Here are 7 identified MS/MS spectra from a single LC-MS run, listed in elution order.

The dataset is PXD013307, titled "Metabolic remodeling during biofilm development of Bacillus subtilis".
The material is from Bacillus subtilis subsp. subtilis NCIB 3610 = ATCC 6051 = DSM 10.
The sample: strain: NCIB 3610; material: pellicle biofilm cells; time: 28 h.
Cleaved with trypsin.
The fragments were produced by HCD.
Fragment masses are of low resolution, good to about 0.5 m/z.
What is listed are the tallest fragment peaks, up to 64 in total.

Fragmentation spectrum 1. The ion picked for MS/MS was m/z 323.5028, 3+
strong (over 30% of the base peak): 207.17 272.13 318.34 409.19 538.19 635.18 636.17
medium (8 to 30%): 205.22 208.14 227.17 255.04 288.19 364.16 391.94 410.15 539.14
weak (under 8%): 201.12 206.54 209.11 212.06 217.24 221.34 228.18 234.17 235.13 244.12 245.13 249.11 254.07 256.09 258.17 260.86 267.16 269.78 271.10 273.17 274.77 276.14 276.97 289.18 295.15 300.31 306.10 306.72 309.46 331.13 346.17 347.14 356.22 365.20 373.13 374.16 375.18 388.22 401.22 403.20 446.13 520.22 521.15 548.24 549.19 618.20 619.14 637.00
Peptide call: VSFPEHPR
Assignment confidence: confident, 98%
Modifications: none
Mass error: -1.0 ppm
Source protein: NADH dehydrogenase-like protein YutJ (yutJ, O32117)
Fragment ions: y3++ = 205.22; b4-H2O++ = 207.17; y2-NH3 = 255.04; y2 = 272.13; a3 = 306.10; y5++ = 318.34; y6++ = 391.94; y3 = 409.19; y3 isotope = 410.15; y4 = 538.19; y4 isotope = 539.14; y5 = 635.18; y5 isotope = 636.17

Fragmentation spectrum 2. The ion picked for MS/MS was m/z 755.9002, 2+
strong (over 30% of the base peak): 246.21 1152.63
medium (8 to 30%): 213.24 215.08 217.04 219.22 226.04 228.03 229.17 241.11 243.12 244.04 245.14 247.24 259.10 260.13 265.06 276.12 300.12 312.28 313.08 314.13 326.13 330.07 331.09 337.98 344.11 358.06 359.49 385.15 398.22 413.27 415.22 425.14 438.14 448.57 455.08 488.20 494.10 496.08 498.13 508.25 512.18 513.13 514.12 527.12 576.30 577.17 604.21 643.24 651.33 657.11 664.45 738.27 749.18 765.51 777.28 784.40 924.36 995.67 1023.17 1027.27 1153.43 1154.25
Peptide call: YQRAEEFVEIVK
Assignment confidence: fairly confident, 95%
Modifications: none
Mass error: +2.1 ppm
Source protein: N-acetyl-S-(2-succino)cysteine monooxygenase (scmK, P54950)
Fragment ions: y2-H2O = 228.03; y2 = 246.21; y4 = 488.20; b6 = 777.28; b7 = 924.36; b9 = 1152.63; b9 isotope = 1153.43

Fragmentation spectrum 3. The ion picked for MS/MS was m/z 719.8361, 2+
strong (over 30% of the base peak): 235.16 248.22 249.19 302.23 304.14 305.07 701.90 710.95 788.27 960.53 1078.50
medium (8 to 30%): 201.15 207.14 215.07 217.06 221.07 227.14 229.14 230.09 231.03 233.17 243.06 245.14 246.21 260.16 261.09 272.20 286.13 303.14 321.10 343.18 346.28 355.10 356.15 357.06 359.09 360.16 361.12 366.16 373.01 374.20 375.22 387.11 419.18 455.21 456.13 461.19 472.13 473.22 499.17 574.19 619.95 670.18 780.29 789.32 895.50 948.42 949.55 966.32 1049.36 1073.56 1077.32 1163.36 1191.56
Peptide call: GLNGMADTFIDER
Assignment confidence: fairly confident, 90%
Modifications: none
Mass error: +1.3 ppm
Source protein: Urease subunit beta (ureB, P71035)
Fragment ions: y2-H2O = 286.13; y2 = 304.14; y3 = 419.18; b5-H2O = 455.21; b5-NH3 = 456.13; b5 = 473.22; prec-H2O++ = 710.95; y6 = 780.29; y7 = 895.50; y8-H2O = 948.42; y8 = 966.32

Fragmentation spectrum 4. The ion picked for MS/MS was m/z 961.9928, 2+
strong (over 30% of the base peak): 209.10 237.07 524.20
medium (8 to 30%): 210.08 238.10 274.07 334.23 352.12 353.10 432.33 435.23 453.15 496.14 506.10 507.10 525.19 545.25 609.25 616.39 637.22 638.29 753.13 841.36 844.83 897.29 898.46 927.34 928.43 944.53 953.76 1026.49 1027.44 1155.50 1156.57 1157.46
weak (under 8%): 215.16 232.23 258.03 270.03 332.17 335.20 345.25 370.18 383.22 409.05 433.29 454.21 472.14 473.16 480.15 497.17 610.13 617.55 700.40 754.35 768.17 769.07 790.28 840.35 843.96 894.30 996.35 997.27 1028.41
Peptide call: HVDTAIMEVSSHALSLGR
Assignment confidence: confident, 99%
Modifications: none
Mass error: +1.6 ppm
Source protein: UDP-N-acetylmuramoyl-L-alanyl-D-glutamate--2,6-diaminopimelate ligase (murE, Q03523)
Fragment ions: a2 = 209.10; b2 = 237.07; b3-H2O = 334.23; y3 = 345.25; b3 = 352.12; y4 = 432.33; y4 isotope = 433.29; b4-H2O = 435.23; b4 = 453.15; b4 isotope = 454.21; a5 = 496.14; b5-H2O = 506.10; b5 = 524.20; b5 isotope = 525.19; y5 = 545.25; a6 = 609.25; y6 = 616.39; y6 isotope = 617.55; b6 = 637.22; b6 isotope = 638.29; y13++ = 700.40; b7 = 768.17; y8 = 840.35; y16++ = 843.96; b8 = 897.29; y9 = 927.34; b9 = 996.35; y10 = 1026.49; y11 = 1155.50

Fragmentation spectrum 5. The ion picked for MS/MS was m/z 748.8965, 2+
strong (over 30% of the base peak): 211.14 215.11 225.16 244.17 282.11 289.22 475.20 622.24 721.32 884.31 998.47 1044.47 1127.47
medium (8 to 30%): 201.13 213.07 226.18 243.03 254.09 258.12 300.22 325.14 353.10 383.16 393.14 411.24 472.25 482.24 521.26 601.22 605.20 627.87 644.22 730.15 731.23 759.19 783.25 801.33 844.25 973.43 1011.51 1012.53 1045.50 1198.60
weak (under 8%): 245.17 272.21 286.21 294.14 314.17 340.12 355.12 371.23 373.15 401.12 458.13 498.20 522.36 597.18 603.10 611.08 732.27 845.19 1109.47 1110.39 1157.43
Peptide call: IEPIAESLGDLDPK
Assignment confidence: confident, 99%
Modifications: none
Mass error: +1.0 ppm
Source protein: Iron uptake system component EfeM (efeM, P39596)
Fragment ions: a2 = 215.11; b2-H2O = 225.16; b2 = 243.03; y2 = 244.17; b3 = 340.12; y4 = 472.25; y12++ = 627.87; y6 = 644.22; y8 = 844.25; y8 isotope = 845.19; y9 = 973.43; y10 = 1044.47; y10 isotope = 1045.50; y11 = 1157.43

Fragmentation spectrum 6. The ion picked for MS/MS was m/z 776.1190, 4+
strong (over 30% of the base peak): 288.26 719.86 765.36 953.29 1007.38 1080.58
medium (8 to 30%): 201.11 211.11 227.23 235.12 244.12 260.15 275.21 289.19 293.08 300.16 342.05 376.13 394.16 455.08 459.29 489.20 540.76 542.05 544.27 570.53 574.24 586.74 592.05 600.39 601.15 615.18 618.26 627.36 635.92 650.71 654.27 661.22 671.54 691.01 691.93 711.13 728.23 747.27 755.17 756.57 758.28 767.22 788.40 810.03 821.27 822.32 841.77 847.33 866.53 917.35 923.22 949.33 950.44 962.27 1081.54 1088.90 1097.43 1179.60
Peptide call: AYNHDM(+15.99)HDSLVTEYETVYETLDALKK
Assignment confidence: confident, 99%
Modifications: oxidation on M6
Mass error: +4.3 ppm
Source protein: Pyrophosphatase PpaX (ppaX, Q9JMQ2)
Fragment ions: b2 = 235.12; y2 = 275.21; y4 = 459.29; y9++ = 540.76; b9++ = 544.27; y5 = 574.24; b5 = 601.15; b13++ = 765.36; y7 = 788.40; b14++ = 847.33; y8 = 917.35; b16-H2O++ or b16-NH3++ = 953.29; y9 = 1080.58; y9 isotope = 1081.54; y10 = 1179.60

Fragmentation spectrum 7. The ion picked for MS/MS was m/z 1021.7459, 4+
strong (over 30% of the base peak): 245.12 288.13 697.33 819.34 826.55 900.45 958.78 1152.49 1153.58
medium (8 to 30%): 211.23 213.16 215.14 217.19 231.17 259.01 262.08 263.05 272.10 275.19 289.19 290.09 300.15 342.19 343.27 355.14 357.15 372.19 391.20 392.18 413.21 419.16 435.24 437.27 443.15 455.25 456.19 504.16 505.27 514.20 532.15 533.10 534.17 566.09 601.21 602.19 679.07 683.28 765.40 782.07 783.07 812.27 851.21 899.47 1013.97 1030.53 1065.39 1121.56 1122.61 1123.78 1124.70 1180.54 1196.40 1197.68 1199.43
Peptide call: TADMLFDNGVLTC(+57.02)EITGGEIFVHPNANEILDYVC(+57.02)KK
Assignment confidence: fairly confident, 90%
Modifications: carbamidomethylation on C13 and carbamidomethylation on C34
Mass error: +2.9 ppm
Source protein: Antilisterial bacteriocin subtilosin biosynthesis protein AlbA (albA, P71011)
Fragment ions: y2 = 275.19; b3 = 288.13; b4 = 419.16; y3 = 435.24; b5-H2O = 514.20; b5 = 532.15; y5 = 697.33; y6 = 812.27; y14++ = 851.21; y15++ = 900.45; y20++ = 1152.49